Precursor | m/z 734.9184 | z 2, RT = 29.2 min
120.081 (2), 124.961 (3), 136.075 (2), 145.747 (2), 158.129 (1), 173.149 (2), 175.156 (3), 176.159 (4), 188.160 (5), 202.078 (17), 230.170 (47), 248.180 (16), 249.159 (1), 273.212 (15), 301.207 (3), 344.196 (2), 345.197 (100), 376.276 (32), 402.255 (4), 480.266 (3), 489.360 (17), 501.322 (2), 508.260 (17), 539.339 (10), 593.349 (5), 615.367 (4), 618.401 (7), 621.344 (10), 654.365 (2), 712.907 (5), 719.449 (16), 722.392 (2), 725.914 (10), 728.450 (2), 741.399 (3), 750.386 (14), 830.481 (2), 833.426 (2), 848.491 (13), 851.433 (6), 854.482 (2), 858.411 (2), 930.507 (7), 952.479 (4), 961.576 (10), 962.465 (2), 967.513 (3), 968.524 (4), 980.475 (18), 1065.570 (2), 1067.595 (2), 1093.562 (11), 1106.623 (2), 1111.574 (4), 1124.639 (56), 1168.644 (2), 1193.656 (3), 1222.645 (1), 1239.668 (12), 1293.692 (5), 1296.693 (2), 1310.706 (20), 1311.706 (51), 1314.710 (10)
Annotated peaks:
- imm. Y, 136.075
- whole tag, 230.170
- b1, 345.197
- y1, 376.276
- a2, 480.266
- y2, 489.360
- b2, 508.260
- a3, 593.349
- y3, 618.401
- b3, 621.344
- y4, 719.449
- a4, 722.392
- prec-18^2, 725.914
- b4, 750.386
- y5-18, 830.481
- b5-18, 833.426
- y5, 848.491
- b5, 851.433
- a6, 952.479
- y6, 961.576
- b6-18, 962.465
- b6, 980.475
- a7, 1065.570
- b7, 1093.562
- y7-18, 1106.623
- y7, 1124.639
Candidates: {"(+229.16)-N(+0.98)YIETEIK(+229.16)": "secure, 99%"}
Modifications: a TMT 6/10/11-plex tag on the N-terminus, deamidation on N1 and a TMT 6/10/11-plex tag on K8; Molecular formula: C61[13C]8H111N11[15N]2O21; Calculated mass: 1467.8227 Da; Matched intensity: 63%; Bonds covered: 7 of 7; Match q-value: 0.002; Source protein: Transcription termination/antitermination protein NusG (nusG, A0A0N0ZW52); Protein positions: 21-28; Measured neutral mass: 1467.822 Da; Order not fixed by the main ion series: none

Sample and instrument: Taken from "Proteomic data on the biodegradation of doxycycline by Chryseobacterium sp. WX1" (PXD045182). Sampled organism(s): Chryseobacterium sp. P567. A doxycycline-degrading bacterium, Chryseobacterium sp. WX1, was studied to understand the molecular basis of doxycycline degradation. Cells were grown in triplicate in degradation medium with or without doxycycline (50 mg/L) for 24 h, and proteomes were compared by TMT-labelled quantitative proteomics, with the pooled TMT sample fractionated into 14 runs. Protease used: trypsin. The mass spectrometer used was Orbitrap Exploris 480, with HCD as the fragmentation method.